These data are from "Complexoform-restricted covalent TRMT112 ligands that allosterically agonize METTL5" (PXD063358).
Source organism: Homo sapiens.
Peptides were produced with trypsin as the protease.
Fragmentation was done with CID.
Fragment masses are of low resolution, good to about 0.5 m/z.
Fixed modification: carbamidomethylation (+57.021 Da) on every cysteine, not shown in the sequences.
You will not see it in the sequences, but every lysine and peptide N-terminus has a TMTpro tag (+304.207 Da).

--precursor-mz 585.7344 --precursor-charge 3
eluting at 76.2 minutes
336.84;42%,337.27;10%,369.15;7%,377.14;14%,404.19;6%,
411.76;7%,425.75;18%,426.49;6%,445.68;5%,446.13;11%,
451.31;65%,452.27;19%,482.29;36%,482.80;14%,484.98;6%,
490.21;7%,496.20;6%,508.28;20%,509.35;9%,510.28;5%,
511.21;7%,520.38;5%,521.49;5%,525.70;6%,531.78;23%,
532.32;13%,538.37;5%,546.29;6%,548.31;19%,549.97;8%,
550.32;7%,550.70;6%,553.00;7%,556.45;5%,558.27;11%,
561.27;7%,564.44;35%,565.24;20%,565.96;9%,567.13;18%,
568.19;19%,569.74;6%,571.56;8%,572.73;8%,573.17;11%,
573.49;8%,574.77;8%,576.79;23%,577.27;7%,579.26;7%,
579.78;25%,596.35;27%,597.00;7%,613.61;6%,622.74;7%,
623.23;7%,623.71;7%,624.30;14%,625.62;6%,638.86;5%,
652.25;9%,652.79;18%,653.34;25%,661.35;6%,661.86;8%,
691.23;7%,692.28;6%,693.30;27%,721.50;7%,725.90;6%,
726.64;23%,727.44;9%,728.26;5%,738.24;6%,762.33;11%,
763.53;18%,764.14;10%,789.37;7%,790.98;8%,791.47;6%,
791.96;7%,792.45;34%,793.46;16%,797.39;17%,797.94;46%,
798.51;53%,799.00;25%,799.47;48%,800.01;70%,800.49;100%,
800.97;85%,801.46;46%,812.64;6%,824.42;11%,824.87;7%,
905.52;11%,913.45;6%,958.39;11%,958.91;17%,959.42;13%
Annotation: 451.31 y_1, 564.44 y_2, 693.30 y_3, 792.45 y_4, 905.52 y_5, 425.75 b_2²⁺, 482.29 b_3²⁺, 531.78 b_4²⁺, 596.35 b_5²⁺, 579.78 precursor-H2O³⁺, 452.27 y_1 M+1, 793.46 y_4 M+1
First choice: KLLVELK 99%
Elemental formula: C64[13C]21H150N12[15N]6O19 | Precursor mass error: -2.1 ppm | Share of listed intensity explained: 21% | Species: Homo sapiens | Measured neutral mass: 1754.181 Da | Order not shown by the fragments: K1-L2